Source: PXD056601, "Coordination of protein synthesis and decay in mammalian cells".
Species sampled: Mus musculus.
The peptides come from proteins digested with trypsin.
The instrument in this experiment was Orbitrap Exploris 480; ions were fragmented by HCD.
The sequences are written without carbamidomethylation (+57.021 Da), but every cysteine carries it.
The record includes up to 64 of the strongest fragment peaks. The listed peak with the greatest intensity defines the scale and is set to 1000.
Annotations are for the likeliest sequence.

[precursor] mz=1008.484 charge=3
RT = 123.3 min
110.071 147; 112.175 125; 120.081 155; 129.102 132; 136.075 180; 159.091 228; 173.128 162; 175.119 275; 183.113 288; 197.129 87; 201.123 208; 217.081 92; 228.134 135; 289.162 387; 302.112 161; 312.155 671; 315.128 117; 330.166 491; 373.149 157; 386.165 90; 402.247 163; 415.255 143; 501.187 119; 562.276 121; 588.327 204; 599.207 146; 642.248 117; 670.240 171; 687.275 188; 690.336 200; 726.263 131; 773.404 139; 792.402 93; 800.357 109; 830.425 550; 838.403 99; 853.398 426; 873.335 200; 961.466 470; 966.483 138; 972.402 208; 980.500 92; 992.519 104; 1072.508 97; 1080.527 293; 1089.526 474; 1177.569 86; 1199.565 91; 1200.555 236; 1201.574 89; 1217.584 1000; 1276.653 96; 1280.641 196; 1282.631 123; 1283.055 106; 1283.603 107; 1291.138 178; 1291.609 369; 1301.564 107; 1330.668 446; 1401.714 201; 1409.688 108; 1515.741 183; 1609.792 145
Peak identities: 110.071 Imm-H; 120.081 Imm-F; 136.075 Imm-Y; 173.128 a2; 175.119 y1; 183.113 b2-H2O; 201.123 b2; 312.155 b3-H2O; 330.166 b3; 562.276 y4; 690.336 y5; 853.398 y6; 966.483 y7; 1080.527 y8; 1280.641 y10; 1409.688 y11; 1609.792 y13
Call: LSEIPMEACHFVSLESLNLYQNCIR - 90%
Chemical formula: C131H207N35O41S3
Calculated monoisotopic mass: 3022.4351 Da
Bond coverage: 11 of 24
Protein's organism: Mus musculus
Measured neutral mass: 3022.430 Da
Order not shown by the fragments: L1-S2, I4-V12, S13-L14, S16-L17, N22-I24